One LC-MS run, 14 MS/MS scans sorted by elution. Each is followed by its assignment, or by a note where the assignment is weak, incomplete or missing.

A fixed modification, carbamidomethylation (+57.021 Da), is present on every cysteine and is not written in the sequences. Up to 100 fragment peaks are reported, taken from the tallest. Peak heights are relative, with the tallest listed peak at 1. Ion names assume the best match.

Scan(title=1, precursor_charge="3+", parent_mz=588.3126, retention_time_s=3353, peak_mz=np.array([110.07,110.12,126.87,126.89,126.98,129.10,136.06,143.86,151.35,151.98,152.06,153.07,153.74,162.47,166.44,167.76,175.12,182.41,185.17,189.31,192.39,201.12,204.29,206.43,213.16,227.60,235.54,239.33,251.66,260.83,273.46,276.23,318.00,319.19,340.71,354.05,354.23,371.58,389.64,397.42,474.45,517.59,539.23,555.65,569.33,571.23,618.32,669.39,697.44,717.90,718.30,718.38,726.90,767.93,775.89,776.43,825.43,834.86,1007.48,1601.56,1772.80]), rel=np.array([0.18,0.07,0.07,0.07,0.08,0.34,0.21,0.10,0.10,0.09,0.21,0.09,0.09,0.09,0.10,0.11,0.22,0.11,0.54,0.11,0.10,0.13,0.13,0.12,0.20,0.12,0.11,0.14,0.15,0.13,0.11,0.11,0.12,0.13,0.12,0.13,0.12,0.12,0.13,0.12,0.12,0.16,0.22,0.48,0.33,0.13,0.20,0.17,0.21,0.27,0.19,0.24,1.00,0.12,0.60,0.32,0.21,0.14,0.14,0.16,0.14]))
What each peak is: 175.12: y1, 697.44: y6, 618.32: y10 2+, 718.38: y12 2+, 775.89: y13 2+, 517.59: y13 3+, 825.43: y14 2+, 213.16: b2, 340.71: y6-NH3 2+, 569.33: y10-H3PO4 2+, 669.39: y12-H3PO4 2+, 726.90: y13-H3PO4 2+, 776.43: y14-H3PO4 2+, 185.17: a2, 555.65: precursor-H3PO4 3+, 201.12: int(SL)
Best match: LVDSLSQRS(ph)PKPSLR - 70%; or LVDSLS(ph)QRSPKPSLR - 15%

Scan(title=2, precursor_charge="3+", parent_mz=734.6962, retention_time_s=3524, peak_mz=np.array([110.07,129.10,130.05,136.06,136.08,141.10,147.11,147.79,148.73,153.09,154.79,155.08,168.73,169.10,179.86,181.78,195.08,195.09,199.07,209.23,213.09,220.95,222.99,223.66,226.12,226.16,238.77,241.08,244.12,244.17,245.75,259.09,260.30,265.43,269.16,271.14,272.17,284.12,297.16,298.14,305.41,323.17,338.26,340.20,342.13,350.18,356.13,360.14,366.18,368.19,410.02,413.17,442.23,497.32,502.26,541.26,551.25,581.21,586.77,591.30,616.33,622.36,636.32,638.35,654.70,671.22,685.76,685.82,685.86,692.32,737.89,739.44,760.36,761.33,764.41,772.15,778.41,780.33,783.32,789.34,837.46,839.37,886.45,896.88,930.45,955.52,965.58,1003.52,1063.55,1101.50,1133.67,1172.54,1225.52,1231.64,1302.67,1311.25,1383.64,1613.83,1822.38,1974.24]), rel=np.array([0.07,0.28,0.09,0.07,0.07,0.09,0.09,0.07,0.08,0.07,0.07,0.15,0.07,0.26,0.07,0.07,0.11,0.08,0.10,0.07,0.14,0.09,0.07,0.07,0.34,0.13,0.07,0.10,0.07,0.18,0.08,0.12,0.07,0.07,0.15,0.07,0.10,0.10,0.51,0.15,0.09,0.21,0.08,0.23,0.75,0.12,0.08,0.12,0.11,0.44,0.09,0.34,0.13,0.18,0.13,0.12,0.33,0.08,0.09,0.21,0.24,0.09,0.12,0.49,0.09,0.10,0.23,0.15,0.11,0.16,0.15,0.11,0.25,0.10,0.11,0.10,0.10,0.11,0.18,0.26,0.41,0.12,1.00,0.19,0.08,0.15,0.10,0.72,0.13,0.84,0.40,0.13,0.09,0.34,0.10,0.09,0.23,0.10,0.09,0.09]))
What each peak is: 147.11: y1, 1063.55: y9, 1231.64: y11, 616.33: y11 2+, 1302.67: y12, 737.89: y14 2+, 886.45: y17 2+, 130.05: b1, 259.09: b2, 360.14: b3, 129.10: y1-H2O, 965.58: y9-H3PO4, 1133.67: y11-H3PO4, 837.46: y17-H3PO4 2+, 241.08: b2-H2O, 342.13: b3-H2O, 413.17: b4-H2O, 298.14: int(PAE), 541.26: int(PAETAA), 622.36: int(PAPVEK)
Best match: (ac)-SETAPAETAAPAPVEKS(ph)PAKK - 90%

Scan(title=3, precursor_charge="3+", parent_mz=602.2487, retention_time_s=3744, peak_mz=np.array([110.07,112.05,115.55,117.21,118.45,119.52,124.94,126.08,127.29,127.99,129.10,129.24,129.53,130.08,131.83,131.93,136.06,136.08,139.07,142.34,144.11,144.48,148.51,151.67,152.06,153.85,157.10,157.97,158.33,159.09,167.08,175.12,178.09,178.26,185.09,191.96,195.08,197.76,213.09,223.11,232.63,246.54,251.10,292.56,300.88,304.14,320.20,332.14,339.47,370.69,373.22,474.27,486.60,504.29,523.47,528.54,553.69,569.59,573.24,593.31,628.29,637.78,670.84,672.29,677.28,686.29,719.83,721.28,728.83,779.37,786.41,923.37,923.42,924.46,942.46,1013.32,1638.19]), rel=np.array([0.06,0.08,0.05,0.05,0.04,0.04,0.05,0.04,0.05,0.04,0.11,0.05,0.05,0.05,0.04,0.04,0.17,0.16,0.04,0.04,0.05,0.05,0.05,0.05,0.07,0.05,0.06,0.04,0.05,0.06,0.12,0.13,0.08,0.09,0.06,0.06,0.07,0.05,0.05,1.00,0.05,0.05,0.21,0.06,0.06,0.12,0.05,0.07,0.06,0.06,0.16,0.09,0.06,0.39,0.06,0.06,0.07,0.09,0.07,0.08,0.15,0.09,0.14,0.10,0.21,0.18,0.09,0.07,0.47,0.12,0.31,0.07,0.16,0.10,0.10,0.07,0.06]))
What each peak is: 175.12: y1, 373.22: y3, 474.27: y4, 786.41: y7, 637.78: y11 2+, 721.28: y12 2+, 573.24: y14 3+, 251.10: b2, 942.46: y9-H3PO4, 672.29: y12-H3PO4 2+, 728.83: y13-H3PO4 2+, 223.11: a2, 569.59: precursor-H3PO4 3+, 110.07: imm H, 136.08: imm Y
Best match: SYIS(ph)PHSS(ph)PSQTPTR - 85%; or SYIS(ph)PHS(ph)SPSQTPTR - 15%

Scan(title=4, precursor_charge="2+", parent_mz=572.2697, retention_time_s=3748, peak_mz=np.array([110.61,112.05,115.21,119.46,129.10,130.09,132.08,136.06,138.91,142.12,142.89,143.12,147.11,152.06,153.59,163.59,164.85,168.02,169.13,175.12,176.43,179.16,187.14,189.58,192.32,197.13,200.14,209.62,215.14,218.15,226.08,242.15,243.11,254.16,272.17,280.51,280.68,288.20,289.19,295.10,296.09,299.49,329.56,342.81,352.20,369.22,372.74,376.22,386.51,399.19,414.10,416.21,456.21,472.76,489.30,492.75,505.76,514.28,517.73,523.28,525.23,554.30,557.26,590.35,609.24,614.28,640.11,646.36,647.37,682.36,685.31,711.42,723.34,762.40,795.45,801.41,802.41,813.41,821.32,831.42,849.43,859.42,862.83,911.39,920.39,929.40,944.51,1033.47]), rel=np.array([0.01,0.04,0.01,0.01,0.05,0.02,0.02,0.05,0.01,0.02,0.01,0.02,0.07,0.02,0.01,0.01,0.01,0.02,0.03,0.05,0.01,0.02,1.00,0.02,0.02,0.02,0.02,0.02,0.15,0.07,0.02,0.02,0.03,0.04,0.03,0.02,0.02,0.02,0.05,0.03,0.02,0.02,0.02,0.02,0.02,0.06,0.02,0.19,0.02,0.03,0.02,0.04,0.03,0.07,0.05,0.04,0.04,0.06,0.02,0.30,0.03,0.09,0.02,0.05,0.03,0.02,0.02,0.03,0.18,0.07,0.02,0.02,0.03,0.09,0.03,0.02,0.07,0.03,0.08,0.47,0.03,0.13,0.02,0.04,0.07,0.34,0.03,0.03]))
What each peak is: 147.11: y1, 218.15: y2, 289.19: y3, 376.22: y4, 489.30: y5, 590.35: y6, 647.37: y7, 762.40: y8, 929.40: y9, 215.14: b2, 129.10: y1-H2O, 130.09: y1-NH3, 200.14: y2-H2O, 831.42: y9-H3PO4, 911.39: y9-H2O, 416.21: y9-H3PO4 2+, 944.51: y10-H3PO4, 472.76: y10-H3PO4 2+, 197.13: b2-H2O, 399.19: b4-H3PO4, 456.21: b5-H3PO4, 557.26: b6-H3PO4, 187.14: a2, 523.28: precursor-H3PO4 2+
Best match: TIS(ph)DGTISAAK - 99%

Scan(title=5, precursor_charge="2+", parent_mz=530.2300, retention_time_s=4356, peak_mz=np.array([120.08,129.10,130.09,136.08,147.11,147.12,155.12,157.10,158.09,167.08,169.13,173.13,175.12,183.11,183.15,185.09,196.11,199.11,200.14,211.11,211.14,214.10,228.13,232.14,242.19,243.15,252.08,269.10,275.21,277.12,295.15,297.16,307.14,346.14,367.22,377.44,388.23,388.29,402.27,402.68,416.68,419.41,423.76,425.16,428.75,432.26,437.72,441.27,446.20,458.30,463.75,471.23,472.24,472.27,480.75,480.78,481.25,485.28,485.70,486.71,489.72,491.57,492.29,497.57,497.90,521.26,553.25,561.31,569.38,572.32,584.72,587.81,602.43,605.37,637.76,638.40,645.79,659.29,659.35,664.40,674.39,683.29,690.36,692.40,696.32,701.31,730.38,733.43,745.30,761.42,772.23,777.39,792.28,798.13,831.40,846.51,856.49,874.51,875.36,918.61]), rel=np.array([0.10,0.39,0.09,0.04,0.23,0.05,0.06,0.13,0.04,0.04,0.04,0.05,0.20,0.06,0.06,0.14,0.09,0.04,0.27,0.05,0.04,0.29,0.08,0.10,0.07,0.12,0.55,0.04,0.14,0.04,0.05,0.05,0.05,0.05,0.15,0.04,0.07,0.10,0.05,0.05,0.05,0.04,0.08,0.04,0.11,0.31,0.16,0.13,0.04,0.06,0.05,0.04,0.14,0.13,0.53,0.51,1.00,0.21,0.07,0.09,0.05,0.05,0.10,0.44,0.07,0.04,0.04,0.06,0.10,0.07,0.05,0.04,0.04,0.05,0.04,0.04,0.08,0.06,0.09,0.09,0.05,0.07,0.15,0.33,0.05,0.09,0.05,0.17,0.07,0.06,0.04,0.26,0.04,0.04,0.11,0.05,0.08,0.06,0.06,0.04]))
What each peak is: 175.12: y1, 232.14: y2, 492.29: y4, 659.29: y5, 875.36: y7, 486.71: y8 2+, 185.09: b2, 158.09: y1-NH3, 561.31: y5-H3PO4, 690.36: y6-H3PO4, 777.39: y7-H3PO4, 437.72: y8-H3PO4 2+, 167.08: b2-H2O, 157.10: a2, 120.08: imm F
Best match: SPSES(ph)FIGR - 90%

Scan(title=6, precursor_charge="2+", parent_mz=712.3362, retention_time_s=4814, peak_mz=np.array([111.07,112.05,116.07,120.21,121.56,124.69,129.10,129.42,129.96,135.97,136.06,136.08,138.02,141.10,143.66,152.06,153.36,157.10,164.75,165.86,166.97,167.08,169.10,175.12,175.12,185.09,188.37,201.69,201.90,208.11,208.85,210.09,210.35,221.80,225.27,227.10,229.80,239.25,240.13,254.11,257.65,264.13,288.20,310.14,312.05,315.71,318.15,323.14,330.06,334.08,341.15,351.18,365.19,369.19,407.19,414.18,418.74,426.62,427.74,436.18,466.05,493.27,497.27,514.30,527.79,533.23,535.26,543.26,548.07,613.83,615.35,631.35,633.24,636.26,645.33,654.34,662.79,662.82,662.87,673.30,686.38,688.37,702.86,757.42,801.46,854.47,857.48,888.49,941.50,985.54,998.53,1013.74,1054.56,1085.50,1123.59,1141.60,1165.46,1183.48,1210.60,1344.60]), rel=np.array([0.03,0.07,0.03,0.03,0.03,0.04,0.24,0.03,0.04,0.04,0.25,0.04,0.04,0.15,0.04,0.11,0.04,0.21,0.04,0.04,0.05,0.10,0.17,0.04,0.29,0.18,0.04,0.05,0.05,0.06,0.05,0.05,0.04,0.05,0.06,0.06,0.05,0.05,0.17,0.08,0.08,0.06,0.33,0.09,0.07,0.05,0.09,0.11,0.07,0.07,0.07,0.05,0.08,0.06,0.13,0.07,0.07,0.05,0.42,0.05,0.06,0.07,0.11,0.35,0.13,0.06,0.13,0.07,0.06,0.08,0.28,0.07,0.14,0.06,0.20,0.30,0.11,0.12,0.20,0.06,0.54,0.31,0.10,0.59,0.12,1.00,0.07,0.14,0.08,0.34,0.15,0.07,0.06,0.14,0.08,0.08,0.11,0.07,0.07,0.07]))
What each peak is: 175.12: y1, 631.35: y5, 688.37: y6, 801.46: y7, 888.49: y8, 985.54: y9, 493.27: y9 2+, 185.09: b2, 1054.56: y10-H3PO4, 527.79: y10-H3PO4 2+, 1141.60: y11-H3PO4, 167.08: b2-H2O, 254.11: b3-H2O, 341.15: b4-H3PO4, 157.10: a2
Best match: SPSS(ph)PSLGSLQQR - 85%; or SPS(ph)SPSLGSLQQR - 10%

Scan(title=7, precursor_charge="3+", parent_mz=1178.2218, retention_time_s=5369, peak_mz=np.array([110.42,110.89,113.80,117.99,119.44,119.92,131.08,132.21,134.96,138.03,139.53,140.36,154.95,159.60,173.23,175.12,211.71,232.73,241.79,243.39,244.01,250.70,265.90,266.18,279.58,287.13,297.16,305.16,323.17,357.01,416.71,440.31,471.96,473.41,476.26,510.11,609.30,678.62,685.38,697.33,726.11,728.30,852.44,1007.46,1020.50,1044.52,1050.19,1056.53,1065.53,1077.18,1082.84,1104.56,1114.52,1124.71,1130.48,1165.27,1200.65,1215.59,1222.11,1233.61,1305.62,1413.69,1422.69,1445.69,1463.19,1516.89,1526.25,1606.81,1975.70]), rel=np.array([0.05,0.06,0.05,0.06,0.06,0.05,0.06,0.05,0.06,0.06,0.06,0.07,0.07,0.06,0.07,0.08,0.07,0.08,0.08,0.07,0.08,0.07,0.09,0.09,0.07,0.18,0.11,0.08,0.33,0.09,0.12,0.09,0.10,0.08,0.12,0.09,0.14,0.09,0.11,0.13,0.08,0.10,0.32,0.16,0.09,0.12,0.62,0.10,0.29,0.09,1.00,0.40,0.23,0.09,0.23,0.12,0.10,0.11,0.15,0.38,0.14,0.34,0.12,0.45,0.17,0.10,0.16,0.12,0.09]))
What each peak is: 175.12: y1, 1104.56: y12, 1233.61: y13, 1445.69: y15, 1114.52: y22 2+, 1082.84: y32 3+, 287.13: b3, 609.30: b6, 1305.62: b13, 1215.59: y13-H2O, 1065.53: y22-H3PO4 2+, 1222.11: y25-H3PO4 2+, 1413.69: y29-H3PO4 2+, 1526.25: y31-H3PO4 2+, 131.08: a2, 297.16: int(QPA), 323.17: int(QPP)
Best match: TGQPPQPAQSGQQPPRPPAS(ph)PDEPSVAASSVGSSR - 90%

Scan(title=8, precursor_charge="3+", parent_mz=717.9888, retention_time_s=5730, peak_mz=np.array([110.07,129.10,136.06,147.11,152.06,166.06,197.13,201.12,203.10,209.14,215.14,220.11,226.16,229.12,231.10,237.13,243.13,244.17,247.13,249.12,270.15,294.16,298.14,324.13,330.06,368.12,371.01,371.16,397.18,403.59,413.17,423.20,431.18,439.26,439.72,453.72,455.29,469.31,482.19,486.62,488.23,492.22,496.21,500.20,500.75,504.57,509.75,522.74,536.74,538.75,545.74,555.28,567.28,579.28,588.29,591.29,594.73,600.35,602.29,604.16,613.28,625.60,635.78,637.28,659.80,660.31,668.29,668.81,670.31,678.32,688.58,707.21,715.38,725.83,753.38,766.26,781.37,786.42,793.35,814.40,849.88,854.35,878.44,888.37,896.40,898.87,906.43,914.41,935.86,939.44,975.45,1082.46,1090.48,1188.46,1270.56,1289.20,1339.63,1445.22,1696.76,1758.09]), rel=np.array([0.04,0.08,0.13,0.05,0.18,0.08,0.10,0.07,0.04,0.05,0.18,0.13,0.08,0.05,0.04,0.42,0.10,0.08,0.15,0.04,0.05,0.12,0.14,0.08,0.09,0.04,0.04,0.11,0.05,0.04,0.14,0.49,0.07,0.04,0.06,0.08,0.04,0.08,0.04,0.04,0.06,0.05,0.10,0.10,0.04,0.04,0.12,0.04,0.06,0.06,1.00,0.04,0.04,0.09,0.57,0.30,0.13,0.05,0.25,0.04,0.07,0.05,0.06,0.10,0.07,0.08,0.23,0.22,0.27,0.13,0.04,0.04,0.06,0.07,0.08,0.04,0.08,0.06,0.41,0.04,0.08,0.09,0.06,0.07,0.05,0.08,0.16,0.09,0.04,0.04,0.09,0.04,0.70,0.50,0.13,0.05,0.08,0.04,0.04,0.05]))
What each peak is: 147.11: y1, 244.17: y2, 469.31: y4, 600.35: y5, 715.38: y6, 786.42: y7, 898.87: y15 2+, 637.28: y16 3+, 243.13: b2, 129.10: y1-H2O, 226.16: y2-H2O, 1339.63: y12-H3PO4, 670.31: y12-H3PO4 2+, 849.88: y15-H3PO4 2+, 906.43: y16-H3PO4 2+, 439.26: b4-H2O, 215.14: a2
Best match: EIITEEPS(ph)EEEADMPKPK - 90%

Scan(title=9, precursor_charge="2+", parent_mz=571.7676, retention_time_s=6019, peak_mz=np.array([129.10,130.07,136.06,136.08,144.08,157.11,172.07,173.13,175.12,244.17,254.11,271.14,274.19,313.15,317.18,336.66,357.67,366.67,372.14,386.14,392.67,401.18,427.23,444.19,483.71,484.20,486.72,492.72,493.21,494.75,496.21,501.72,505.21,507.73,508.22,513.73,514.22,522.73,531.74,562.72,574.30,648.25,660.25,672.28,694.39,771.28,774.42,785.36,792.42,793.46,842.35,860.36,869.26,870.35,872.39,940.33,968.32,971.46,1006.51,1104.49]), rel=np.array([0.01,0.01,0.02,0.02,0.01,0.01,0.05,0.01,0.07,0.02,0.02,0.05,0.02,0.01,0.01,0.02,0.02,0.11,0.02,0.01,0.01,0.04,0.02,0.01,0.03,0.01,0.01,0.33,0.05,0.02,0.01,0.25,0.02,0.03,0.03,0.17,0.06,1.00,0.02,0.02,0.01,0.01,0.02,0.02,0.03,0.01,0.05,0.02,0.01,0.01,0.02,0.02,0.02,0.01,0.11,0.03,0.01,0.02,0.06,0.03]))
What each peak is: 244.17: y2, 672.28: y5, 785.36: y6, 872.39: y7, 971.46: y8, 172.07: b2, 271.14: b3, 129.10: y1-H2O, 427.23: y4-H3PO4, 574.30: y5-H3PO4, 774.42: y7-H3PO4, 254.11: b3-NH3, 144.08: a2
Best match: NGVSLFNS(ph)PK - 90%

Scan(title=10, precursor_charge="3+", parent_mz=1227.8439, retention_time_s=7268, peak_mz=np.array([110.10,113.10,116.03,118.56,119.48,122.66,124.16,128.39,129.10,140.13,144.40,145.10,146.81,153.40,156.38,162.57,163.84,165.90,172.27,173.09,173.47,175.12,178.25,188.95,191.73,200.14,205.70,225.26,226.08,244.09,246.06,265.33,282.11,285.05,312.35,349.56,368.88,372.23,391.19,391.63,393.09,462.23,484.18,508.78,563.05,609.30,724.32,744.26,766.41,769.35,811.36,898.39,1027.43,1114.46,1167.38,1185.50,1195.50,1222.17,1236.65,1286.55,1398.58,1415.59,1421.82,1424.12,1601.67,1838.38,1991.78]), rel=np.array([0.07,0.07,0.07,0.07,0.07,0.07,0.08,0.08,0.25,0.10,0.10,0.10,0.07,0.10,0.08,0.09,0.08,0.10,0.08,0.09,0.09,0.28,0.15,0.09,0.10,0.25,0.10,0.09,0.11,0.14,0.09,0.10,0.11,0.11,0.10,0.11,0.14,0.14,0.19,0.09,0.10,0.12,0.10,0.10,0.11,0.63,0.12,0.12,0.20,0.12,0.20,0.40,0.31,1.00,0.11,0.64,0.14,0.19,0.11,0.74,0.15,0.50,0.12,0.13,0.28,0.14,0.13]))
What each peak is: 175.12: y1, 391.19: y3, 462.23: y4, 609.30: y5, 724.32: y6, 811.36: y7, 898.39: y8, 1027.43: y9, 1114.46: y10, 1185.50: y11, 1286.55: y12, 1415.59: y13, 1601.67: y14, 173.09: b2, 372.23: b4, 766.41: b8-H3PO4, 145.10: a2, 1222.17: precursor-NH3 3+, 200.14: int(AK), 244.09: int(DQ)
Best match: TAAKS(ph)PDLSNQNSDQANEEWETASESSDFASER - 90%; or TAAKSPDLS(ph)NQNSDQANEEWETASESSDFASER - 5%

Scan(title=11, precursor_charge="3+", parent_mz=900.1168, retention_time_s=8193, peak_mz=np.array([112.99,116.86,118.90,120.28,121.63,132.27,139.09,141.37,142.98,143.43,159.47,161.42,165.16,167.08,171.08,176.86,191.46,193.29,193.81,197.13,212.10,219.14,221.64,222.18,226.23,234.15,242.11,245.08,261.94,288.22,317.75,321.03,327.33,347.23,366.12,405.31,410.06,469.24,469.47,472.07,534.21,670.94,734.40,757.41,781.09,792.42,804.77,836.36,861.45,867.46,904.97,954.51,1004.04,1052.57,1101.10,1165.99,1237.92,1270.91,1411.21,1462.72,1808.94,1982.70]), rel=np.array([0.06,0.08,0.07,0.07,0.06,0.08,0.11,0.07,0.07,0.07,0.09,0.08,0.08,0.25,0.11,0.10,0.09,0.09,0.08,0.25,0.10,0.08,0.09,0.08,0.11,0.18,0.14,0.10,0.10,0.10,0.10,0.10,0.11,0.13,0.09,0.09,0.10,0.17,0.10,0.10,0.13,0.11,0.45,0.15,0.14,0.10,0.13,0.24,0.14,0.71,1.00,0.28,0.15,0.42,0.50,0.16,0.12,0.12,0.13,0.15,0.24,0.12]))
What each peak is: 234.15: y2, 347.23: y3, 1808.94: y16, 904.97: y16 2+, 954.51: y17 2+, 1004.04: y18 2+, 1052.57: y19 2+, 1101.10: y20 2+, 171.08: b2-H3PO4, 242.11: b3-H3PO4, 792.42: b9-H3PO4, 867.46: precursor-H3PO4 3+, 197.13: int(PV)
Best match: TS(ph)AASPPVVPSAEQPRPIVEEELSK - 45%; or TSAAS(ph)PPVVPSAEQPRPIVEEELSK - 30%; or T(ph)SAASPPVVPSAEQPRPIVEEELSK - 15%

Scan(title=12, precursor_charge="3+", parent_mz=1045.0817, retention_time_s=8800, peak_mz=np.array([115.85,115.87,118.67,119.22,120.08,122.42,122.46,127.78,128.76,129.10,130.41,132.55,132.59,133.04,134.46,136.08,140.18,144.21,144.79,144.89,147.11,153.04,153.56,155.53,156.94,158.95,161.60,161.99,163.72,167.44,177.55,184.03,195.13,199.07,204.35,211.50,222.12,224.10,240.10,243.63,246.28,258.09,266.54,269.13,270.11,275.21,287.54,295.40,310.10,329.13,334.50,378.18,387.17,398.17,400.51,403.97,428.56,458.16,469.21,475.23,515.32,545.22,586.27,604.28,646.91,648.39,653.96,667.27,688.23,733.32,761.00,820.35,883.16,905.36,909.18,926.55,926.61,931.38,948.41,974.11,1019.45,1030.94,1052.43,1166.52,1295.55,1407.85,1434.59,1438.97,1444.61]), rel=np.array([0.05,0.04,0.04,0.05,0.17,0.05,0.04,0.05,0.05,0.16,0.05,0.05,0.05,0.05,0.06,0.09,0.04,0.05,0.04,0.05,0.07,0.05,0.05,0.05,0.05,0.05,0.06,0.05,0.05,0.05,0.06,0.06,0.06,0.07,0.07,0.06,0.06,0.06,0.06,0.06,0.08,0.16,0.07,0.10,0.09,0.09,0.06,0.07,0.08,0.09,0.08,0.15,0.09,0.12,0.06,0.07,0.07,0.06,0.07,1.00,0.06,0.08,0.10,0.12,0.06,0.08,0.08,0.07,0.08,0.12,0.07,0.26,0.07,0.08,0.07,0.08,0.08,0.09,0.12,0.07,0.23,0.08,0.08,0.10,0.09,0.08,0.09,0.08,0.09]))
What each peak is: 147.11: y1, 378.18: y3, 475.23: y4, 604.28: y5, 733.32: y6, 820.35: y7, 948.41: y8, 1019.45: y9, 1166.52: y10, 1295.55: y11, 129.10: y1-H2O, 586.27: y5-H2O, 931.38: y8-NH3, 270.11: b3-H2O, 398.17: b4-H2O, 469.21: b5-H2O, 905.36: b9-H3PO4, 1052.43: b10-H3PO4, 258.09: int(PC), 329.13: int(PCA), 120.08: imm F, 133.04: imm C(cam), 136.08: imm Y
Best match: EGTQAS(ph)EGYFSQSQEEEFAQSEEPCAK - 35%; or EGTQASEGYFSQS(ph)QEEEFAQSEEPCAK - 25%; or EGTQASEGYFS(ph)QSQEEEFAQSEEPCAK - 15%; or EGT(ph)QASEGYFSQSQEEEFAQSEEPCAK - 10%

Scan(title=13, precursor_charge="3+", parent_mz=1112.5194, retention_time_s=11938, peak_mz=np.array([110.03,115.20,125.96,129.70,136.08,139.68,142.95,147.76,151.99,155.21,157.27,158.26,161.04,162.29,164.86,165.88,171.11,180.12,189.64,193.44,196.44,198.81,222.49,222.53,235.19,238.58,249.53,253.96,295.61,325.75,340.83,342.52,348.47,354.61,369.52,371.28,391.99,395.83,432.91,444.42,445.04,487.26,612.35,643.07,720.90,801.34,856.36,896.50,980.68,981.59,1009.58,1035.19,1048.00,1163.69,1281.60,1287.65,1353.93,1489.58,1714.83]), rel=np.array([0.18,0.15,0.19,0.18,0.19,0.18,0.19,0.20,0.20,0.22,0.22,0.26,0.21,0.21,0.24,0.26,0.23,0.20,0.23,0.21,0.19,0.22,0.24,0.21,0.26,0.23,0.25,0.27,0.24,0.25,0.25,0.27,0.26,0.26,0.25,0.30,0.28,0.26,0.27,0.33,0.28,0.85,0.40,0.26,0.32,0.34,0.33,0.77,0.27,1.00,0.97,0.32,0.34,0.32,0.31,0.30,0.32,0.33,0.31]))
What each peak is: 487.26: y5, 856.36: y8, 612.35: b6, 896.50: b9, 1009.58: b10, 981.59: a10, 136.08: imm Y
Best match: RVALGDGVQLPPGDYSTT(ph)PGGTLFSTT(ph)PGGTR - 10%; or RVALGDGVQLPPGDYSTTPGGT(ph)LFSTT(ph)PGGTR - 10%; or RVALGDGVQLPPGDYSTT(ph)PGGTLFS(ph)TTPGGTR - 5%

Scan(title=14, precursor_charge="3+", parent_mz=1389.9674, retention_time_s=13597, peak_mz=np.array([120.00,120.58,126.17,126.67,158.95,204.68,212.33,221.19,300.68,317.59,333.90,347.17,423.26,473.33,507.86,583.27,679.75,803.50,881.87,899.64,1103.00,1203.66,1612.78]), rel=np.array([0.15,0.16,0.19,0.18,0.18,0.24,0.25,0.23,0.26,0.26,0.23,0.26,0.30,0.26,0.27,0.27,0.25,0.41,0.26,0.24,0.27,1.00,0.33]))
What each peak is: 423.26: y3, 803.50: y7, 1203.66: y11, 583.27: b6
Best match: GEIPEGLQDWEEGREDS(ph)EADELGETLPDSTPLGLYLK - 40%; or GEIPEGLQDWEEGREDSEADELGET(ph)LPDSTPLGLYLK - 20%

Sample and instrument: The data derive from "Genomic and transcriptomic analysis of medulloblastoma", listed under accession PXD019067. organism=Mus musculus. The study asks how loss of the nuclear-envelope phosphatase CTDNEP1 drives MYC-amplified medulloblastoma. Label-free phosphoproteomics compared primary cerebellar neural progenitor cells from Ctdnep1 conditional knockout mice with control mice to find candidate CTDNEP1 substrates. Primary cerebellar neural progenitor cells, trypsin digestion, phosphopeptide analysis; nano-LC (EASY-nLC 1200, PepMap C18, 260 min gradient) on Orbitrap Fusion Lumos, data-dependent HCD MS/MS, label-free; PEAKS Studio 8.5. Conditions of this sample: material: cerebellar neural progenitor cells (primary culture); extract: phosphopeptides. Proteins were proteolysed with trypsin.